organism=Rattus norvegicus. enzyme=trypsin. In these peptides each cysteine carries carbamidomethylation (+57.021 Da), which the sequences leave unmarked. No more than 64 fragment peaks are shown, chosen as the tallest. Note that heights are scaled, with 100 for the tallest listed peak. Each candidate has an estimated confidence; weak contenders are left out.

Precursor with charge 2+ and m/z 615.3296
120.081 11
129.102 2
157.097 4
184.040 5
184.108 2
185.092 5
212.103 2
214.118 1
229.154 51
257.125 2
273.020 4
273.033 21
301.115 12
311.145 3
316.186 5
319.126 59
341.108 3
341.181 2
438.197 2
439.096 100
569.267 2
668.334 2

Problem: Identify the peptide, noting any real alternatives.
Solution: NPDKNVVFSPL
Reliability: confident, 99%

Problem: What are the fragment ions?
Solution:
120.08  Imm-F
184.11  a2+
212.10  b2+
229.15  y2+
316.19  y3+
341.18  internal-PDK
438.20  b4-NH3+
569.27  b5+
668.33  b6+